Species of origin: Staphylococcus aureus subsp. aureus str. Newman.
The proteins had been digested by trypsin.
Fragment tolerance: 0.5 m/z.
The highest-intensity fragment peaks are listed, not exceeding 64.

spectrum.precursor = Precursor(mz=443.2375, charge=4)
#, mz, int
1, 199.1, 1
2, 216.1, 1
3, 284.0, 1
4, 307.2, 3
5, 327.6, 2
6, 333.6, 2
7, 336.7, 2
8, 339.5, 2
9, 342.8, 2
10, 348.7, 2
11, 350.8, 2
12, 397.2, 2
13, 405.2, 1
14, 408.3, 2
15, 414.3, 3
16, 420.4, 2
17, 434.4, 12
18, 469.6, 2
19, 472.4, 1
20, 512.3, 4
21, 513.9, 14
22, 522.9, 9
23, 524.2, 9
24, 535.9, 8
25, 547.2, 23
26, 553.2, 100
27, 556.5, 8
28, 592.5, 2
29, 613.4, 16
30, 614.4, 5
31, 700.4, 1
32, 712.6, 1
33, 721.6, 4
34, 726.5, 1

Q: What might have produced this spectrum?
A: ISKEELDQTLTDLHK
Estimated confidence: 99%

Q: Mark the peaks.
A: y14+++ (553.2), y14-H2O+++ (547.2), y5 (613.4), b9-H2O++ (513.9), y13+++ (524.2), b9++ (522.9), y9++ (535.9), y5 M+1 (614.4), y4 (512.3), y12++ (721.6), y5++ (307.2), y7++ (414.3), y10++ (592.5)

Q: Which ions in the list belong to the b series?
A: b9.

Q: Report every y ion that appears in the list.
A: y4, y5, y7, y9, y10, y12, y13 and y14.